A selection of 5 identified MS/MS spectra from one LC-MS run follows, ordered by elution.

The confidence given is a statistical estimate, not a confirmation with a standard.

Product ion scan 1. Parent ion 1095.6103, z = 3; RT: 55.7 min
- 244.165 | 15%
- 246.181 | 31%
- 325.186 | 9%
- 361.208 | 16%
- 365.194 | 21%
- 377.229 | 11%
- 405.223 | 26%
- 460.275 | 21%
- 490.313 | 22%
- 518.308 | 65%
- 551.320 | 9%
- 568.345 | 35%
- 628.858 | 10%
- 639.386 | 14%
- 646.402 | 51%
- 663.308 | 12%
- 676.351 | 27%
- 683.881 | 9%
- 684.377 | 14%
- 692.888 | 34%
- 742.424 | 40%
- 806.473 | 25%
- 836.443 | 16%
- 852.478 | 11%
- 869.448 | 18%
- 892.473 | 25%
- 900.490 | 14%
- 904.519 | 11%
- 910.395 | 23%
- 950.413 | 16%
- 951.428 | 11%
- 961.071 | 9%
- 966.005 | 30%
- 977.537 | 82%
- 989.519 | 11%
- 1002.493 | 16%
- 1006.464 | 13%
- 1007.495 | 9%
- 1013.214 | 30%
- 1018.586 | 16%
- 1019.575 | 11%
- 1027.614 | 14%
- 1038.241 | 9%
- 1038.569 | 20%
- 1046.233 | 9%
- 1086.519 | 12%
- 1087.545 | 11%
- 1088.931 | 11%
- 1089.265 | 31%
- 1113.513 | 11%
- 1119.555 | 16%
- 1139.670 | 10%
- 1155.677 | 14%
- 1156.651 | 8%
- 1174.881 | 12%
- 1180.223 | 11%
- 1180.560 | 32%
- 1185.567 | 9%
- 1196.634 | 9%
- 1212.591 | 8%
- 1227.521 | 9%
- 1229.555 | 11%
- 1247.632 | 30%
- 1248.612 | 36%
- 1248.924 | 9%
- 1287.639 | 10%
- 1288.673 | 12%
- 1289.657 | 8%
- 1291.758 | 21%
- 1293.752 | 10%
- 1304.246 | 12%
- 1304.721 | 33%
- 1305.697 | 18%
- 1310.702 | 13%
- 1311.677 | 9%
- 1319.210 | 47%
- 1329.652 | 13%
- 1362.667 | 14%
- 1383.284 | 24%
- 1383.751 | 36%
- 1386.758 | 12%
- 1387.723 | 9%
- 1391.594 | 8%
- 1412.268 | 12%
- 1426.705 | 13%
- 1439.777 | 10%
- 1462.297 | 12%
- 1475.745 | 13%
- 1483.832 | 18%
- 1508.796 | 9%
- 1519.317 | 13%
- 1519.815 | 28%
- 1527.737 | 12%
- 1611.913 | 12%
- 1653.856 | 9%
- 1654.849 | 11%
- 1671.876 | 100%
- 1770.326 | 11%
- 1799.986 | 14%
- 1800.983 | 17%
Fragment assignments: 246.181 -> y2 +VK, 361.208 -> y3 +D, 460.275 -> y4 +V, 676.351 -> y6 +TD, 1006.464 -> y9 +NTD, 1119.555 -> y10 +L, 1247.632 -> y11 +K, 1362.667 -> y12 +D, 1475.745 -> y13 +L, 1671.876 -> y15 +PV, 836.443 -> y15 2+, 1799.986 -> y16 +K, 900.490 -> y16 2+, 1319.210 -> y24 2+, 1439.777 -> y26 2+ +LK, 1038.241 -> y28 3+ +PH, 405.223 -> b4, 518.308 -> b5 +L, 646.402 -> b6 +K, 1027.614 -> b10, 1155.677 -> b11 +Q, 628.858 -> b12 2+ +T, 692.888 -> b13 2+ +Q, 1483.832 -> b14 +V, 742.424 -> b14 2+, 1611.913 -> b15 +K, 806.473 -> b15 2+, 904.519 -> b17 2+ +PV, 961.071 -> b18 2+ +L, 1018.586 -> b19 2+ +D, 1304.246 -> b24 2+, 1412.268 -> b26 2+ +TD, 1519.317 -> b28 2+ +VD, 1653.856 -> y15-H2O, 1654.849 -> y15-NH3, 1310.702 -> y24-NH3 2+, 683.881 -> b13-H2O 2+, 684.377 -> b13-NH3 2+, 377.229 -> a4, 490.313 -> a5, 1088.931 -> precursor-H2O 3+, 1089.265 -> precursor-NH3 3+, 1038.569 -> y28 3+ iso1, 1519.815 -> b28 2+ iso1, 1800.983 -> y16 iso1
Leading candidate: IGPHLKPNAVQTQVKPVLDKLNTDTDVDVK via the M+2 peak - 0.99
Monoisotopic mass: 3281.7983 Da; Order not shown by the fragments: I1-G2, P3-H4, P7-V10, P16-V17, N22-D24, T25-D26, V29-K30

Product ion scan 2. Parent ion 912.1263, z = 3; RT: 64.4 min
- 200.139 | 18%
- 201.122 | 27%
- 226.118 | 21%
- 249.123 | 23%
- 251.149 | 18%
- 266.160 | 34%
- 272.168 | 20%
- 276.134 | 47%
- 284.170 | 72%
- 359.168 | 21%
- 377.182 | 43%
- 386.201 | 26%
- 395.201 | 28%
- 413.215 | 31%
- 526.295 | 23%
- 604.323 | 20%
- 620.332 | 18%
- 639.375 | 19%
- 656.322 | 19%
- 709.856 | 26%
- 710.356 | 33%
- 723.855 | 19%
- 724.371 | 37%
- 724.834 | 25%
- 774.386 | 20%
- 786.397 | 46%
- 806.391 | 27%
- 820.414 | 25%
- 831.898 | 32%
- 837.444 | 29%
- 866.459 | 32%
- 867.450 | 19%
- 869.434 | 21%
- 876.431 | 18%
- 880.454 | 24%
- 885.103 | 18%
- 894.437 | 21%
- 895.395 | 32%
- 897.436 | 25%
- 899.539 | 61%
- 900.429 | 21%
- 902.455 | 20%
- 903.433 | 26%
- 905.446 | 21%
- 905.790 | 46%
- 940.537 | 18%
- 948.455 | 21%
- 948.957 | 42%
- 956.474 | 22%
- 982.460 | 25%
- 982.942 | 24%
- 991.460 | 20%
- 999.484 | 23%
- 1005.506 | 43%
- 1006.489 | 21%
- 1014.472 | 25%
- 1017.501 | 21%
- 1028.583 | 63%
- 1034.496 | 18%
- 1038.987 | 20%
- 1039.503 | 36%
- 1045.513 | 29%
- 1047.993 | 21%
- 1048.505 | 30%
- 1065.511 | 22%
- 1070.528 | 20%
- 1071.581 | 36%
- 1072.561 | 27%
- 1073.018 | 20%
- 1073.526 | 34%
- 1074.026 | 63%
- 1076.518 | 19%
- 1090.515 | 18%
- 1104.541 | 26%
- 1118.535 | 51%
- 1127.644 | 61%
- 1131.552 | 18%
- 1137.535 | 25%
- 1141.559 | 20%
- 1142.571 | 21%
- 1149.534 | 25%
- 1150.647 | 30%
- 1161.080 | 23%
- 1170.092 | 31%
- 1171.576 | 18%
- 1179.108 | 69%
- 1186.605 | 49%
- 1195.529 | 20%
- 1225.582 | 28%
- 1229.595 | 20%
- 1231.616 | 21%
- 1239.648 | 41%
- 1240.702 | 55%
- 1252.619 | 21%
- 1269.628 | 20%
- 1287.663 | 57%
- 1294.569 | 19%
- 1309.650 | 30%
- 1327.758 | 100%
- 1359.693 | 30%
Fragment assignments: 284.170 -> y2 +HK, 413.215 -> y3 +E, 526.295 -> y4 +I, 639.375 -> y5 +L, 940.537 -> y8 +STL, 1071.581 -> y9 +M, 1186.605 -> y10 +D, 1287.663 -> y11 +T, 905.446 -> y16 2+, 948.957 -> y17 2+ +S, 1005.506 -> y18 2+ +L, 1074.026 -> y19 2+ +H, 1179.108 -> y21 2+ +PL, 276.134 -> b3 +AGF, 377.182 -> b4 +T, 724.371 -> b7 +PLH, 1252.619 -> b12, 1309.650 -> b13 +G, 723.855 -> b14 2+ +H, 774.386 -> b15 2+ +T, 831.898 -> b16 2+ +D, 991.460 -> b19 2+ +MST, 1047.993 -> b20 2+ +L, 1104.541 -> b21 2+ +L, 1161.080 -> b22 2+ +I, 1225.582 -> b23 2+ +E, 266.160 -> y2-H2O, 395.201 -> y3-H2O, 1269.628 -> y11-H2O, 1065.511 -> y19-NH3 2+, 1170.092 -> y21-H2O 2+, 359.168 -> b4-H2O, 982.460 -> b19-H2O 2+, 982.942 -> b19-NH3 2+, 1038.987 -> b20-H2O 2+, 1039.503 -> b20-NH3 2+, 905.790 -> precursor-H2O 3+
Leading candidate: AGFTPLHLSAQEGHTDMSTLLIEHK via the M+1 peak - 0.99
Monoisotopic mass: 2732.3592 Da; Order not shown by the fragments: A1-F3, P5-L6, A10-E12, S18-T19, H24-K25

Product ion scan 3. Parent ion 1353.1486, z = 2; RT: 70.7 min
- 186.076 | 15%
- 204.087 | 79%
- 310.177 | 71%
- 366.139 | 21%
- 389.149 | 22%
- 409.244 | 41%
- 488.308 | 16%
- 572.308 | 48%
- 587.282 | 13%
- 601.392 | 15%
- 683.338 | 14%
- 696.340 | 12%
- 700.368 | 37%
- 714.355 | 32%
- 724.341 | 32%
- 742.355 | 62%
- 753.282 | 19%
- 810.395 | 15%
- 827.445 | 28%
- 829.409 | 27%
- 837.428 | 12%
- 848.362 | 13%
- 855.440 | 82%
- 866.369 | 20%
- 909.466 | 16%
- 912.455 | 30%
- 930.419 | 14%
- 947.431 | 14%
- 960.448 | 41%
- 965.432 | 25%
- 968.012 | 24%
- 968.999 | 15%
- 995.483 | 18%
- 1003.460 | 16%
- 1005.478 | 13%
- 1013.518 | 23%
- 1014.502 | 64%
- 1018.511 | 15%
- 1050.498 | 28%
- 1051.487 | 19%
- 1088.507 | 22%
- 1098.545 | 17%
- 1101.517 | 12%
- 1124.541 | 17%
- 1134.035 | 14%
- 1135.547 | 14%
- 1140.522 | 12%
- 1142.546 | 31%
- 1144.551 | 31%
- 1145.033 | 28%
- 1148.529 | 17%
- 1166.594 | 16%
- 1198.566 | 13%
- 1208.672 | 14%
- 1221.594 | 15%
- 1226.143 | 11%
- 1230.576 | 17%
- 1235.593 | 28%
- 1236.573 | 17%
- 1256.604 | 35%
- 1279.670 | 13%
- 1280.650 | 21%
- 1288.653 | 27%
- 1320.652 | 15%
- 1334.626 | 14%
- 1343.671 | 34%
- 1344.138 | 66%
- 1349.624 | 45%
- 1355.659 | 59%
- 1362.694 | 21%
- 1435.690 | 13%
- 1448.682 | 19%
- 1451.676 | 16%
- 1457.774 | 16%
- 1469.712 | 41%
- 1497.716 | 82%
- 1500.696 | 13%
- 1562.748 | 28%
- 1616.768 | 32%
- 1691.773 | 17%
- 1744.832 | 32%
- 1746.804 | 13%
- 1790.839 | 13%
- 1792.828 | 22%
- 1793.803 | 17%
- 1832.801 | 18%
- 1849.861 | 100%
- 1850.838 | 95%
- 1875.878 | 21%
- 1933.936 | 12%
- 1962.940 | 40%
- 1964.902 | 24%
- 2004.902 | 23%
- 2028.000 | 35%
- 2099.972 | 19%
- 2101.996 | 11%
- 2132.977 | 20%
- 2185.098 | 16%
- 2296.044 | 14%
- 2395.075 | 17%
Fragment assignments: 310.177 -> y2 +YK, 409.244 -> y3 +V, 572.308 -> y4 +Y, 700.368 -> y5 +Q, 829.409 -> y6 +E, 960.448 -> y7 +M, 1088.507 -> y8 +Q, 1235.593 -> y9 +F, 1349.624 -> y10 +N, 1448.682 -> y11 +V, 1562.748 -> y12 +N, 1691.773 -> y13 +E, 1792.828 -> y14 +T, 1849.861 -> y15 +G, 1962.940 -> y16 +L, 2099.972 -> y17 +H, 1050.498 -> y17 2+, 1144.551 -> y19 2+ +ST, 1230.576 -> y21 2+ +TA, 742.355 -> b7, 855.440 -> b8 +L, 912.455 -> b9 +G, 1013.518 -> b10 +T, 1142.546 -> b11 +E, 1256.604 -> b12 +N, 1355.659 -> b13 +V, 1469.712 -> b14 +N, 1616.768 -> b15 +F, 1744.832 -> b16 +Q, 1875.878 -> b17 +M, 2004.902 -> b18 +E, 2132.977 -> b19 +Q, 2296.044 -> b20 +Y, 1148.529 -> b20 2+, 2395.075 -> b21 +V, 683.338 -> y5-NH3, 1832.801 -> y15-NH3, 1135.547 -> y19-H2O 2+, 1221.594 -> y21-H2O 2+, 587.282 -> b6-H2O, 724.341 -> b7-H2O, 837.428 -> b8-H2O, 995.483 -> b10-H2O, 1124.541 -> b11-H2O, 1451.676 -> b14-H2O, 827.445 -> a8, 1344.138 -> precursor-NH3 2+, 389.149 -> int QME
Leading candidate: MLTASTHLGTENVNFQMEQYVYK via the M+1 peak - 0.99
Monoisotopic mass: 2703.2673 Da; Order not shown by the fragments: M1-L2, T3-A4, S5-T6, Y22-K23

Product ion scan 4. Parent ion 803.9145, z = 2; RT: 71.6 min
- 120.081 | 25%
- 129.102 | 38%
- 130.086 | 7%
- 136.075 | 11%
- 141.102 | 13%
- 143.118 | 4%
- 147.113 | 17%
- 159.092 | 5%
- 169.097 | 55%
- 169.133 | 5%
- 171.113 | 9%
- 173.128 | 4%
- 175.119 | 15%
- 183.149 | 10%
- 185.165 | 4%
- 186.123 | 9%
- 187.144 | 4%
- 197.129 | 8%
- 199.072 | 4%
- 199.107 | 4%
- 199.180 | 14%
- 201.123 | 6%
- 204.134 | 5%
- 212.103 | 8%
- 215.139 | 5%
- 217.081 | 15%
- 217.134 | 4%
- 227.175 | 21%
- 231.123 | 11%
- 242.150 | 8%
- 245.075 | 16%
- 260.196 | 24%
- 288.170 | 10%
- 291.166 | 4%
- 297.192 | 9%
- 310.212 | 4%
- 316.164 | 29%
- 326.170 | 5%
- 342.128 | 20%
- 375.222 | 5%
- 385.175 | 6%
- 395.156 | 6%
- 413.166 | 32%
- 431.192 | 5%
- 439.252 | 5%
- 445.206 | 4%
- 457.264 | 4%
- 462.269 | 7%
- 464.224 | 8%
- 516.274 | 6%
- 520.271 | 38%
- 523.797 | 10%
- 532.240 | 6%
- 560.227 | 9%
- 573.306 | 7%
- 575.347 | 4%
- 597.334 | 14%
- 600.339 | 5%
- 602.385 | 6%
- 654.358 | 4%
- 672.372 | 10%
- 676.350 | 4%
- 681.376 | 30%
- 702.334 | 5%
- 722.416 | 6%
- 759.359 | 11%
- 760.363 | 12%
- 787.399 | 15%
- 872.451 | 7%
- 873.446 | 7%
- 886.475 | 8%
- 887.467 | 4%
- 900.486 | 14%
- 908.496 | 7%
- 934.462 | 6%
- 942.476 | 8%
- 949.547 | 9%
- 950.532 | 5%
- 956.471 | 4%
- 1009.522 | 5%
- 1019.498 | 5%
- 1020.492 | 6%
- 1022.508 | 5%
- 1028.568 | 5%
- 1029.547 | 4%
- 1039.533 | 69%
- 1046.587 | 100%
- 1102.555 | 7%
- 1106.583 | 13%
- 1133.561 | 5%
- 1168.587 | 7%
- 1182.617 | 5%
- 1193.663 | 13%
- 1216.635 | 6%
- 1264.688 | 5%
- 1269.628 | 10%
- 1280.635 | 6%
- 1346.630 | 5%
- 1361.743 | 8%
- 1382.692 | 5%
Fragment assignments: 147.113 -> y1 +K, 260.196 -> y2 +L, 375.222 -> y3 +D, 602.385 -> y5 +KV, 1046.587 -> y9, 523.797 -> y9 2+, 1193.663 -> y10 +F, 597.334 -> y10 2+, 1264.688 -> y11 +A, 1361.743 -> y12 +P, 681.376 -> y12 2+, 245.075 -> b2 +DE, 342.128 -> b3 +P, 413.166 -> b4 +A, 560.227 -> b5 +F, 1346.630 -> b12, 129.102 -> y1-H2O, 130.086 -> y1-NH3, 457.264 -> y4-NH3, 1028.568 -> y9-H2O, 672.372 -> y12-H2O 2+, 395.156 -> b4-H2O, 217.081 -> a2, 532.240 -> a5, 316.164 -> int PAF, 445.206 -> int EPAF, 120.081 -> imm(F)
Leading candidate: DEPAFPFAEKVDLK via the M+1 peak - 0.99
Monoisotopic mass: 1604.8086 Da; Order not shown by the fragments: D1-E2, P6-E9, K10-V11

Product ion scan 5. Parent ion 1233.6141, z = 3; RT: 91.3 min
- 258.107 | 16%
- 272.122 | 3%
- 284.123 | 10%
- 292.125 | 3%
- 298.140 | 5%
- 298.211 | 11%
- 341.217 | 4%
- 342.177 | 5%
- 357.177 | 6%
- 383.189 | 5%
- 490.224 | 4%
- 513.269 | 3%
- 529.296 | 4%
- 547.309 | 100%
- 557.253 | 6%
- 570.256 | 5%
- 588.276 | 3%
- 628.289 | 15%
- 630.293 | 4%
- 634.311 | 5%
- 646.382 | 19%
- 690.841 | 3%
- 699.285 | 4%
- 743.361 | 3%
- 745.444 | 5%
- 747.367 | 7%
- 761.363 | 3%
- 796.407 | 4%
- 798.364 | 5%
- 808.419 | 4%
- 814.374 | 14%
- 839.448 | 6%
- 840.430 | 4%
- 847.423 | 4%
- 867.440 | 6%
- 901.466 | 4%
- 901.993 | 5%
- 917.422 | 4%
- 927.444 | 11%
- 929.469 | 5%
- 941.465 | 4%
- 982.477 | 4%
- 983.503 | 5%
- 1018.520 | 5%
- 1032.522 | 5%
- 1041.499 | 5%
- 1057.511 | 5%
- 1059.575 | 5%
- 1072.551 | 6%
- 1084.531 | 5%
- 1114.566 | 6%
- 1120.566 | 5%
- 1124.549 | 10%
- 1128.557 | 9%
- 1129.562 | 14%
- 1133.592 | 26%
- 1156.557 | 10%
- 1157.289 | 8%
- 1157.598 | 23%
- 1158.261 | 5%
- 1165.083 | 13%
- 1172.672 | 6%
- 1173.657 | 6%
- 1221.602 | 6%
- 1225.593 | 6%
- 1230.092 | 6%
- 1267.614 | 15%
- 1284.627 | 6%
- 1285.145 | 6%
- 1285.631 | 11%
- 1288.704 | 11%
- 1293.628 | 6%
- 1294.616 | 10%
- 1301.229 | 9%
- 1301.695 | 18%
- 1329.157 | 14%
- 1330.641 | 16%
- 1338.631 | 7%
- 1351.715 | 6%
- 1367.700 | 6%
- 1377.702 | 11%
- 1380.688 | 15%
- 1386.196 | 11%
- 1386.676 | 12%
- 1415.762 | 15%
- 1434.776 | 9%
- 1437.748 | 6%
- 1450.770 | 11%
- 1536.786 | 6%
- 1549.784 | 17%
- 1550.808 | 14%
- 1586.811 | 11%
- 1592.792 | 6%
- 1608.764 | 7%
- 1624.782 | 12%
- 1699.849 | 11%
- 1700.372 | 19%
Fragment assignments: 1173.657 -> y10, 1367.700 -> y12 +GH, 1165.083 -> y20 2+, 1293.628 -> y22 2+ +QE, 1329.157 -> y23 2+ +A, 258.107 -> b3 +DAA, 357.177 -> b4 +V, 557.253 -> b6 +AE, 628.289 -> b7 +A, 814.374 -> b8 +W, 927.444 -> b9 +L, 1592.792 -> y14-NH3, 796.407 -> y14-H2O 2+, 1156.557 -> y20-NH3 2+, 1284.627 -> y22-H2O 2+, 1285.145 -> y22-NH3 2+, 1221.602 -> b12-H2O
Leading candidate: DAAVAEAWLIAQEPYLMSQELGHTIDEVENLIK via the M+2 peak - 0.85; else DAAVAEAWLIAQ[+0.9840]EPYLMSQELGHTIDEVENLIK via the M+1 peak - 0.05
A deamidated peptide is hard to tell from a heavier isotope of the unmodified one.
Monoisotopic mass: 3695.8393 Da; Order not shown by the fragments: D1-A3, A5-E6, Q12-E13, P14-L21, G22-H23, T24-K33

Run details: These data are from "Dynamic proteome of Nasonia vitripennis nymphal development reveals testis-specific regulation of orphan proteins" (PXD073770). Sampled organism(s): Nasonia vitripennis. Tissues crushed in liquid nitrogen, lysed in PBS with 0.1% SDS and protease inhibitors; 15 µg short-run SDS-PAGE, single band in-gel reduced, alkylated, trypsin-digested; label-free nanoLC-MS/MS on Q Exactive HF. Enzyme used for proteolysis: trypsin. MS instrument: Q Exactive HF.